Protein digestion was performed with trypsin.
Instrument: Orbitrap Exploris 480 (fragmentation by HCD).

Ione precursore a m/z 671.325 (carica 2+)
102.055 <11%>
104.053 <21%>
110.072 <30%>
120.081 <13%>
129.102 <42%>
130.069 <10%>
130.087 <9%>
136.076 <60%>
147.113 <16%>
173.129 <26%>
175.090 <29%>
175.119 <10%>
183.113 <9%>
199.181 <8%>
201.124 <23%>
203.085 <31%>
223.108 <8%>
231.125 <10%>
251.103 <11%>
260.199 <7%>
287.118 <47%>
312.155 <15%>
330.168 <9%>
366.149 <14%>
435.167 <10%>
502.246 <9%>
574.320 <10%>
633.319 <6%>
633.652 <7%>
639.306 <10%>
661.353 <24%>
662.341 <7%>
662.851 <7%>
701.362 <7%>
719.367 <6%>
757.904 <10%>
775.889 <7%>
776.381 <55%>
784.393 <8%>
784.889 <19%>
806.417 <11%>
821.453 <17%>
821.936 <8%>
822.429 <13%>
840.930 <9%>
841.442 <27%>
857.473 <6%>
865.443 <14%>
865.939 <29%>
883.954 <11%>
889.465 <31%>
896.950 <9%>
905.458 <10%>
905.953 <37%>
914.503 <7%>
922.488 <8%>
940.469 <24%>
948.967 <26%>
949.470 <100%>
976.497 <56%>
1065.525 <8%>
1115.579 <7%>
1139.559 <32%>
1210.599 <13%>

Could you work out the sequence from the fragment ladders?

The neutral mass of the precursor (m/z 671.325, 2+) is 1340.635 Da.

y series, read from the C-terminus, starting from water plus a proton (19.018):
y1 147.113: +128.095 = K
y2 260.199: +113.086 = L/I
y ion 574.320: +314.121 = perhaps Q + W (order unknown)
y ion 661.353: +87.033 = S
y ion 776.381: +115.028 = D
y ion 889.465: +113.084 = L/I
y ion 976.497: +87.032 = S
y ion 1139.559: +163.062 = Y
y ion 1210.599: +71.040 = A
Remainder from the last y ion to MH+: 131.04 = M

b-ion series, N-terminus onward, starting at 1.007 (a proton):
b2 203.085: +202.078 = perhaps A + M, or C + V, or D + S, or T + T (order unknown)
b3 366.149: +163.064 = Y

Combined: MAYSLDS<314.121>LK. These steps give only the mass of each gap. Leu and Ile weigh the same, so both are written L.

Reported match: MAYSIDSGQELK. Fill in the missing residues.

GQE weighs 314.123, for the gap of 314.121.
Calculated mass 1340.628 Da; observed 1340.635 Da.

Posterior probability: 99%
Identified fragments: 102.055: imm E | 104.053: imm M | 129.102: y1-H2O | 130.087: y1-NH3 | 136.076: imm Y | 147.113: y1 | 175.090: a2 | 203.085: b2 | 260.199: y2 | 366.149: b3 | 435.167: b4-H2O | 574.320: y5 | 661.353: y6 | 776.381: y7 | 889.465: y8 | 976.497: y9 | 1139.559: y10 | 1210.599: y11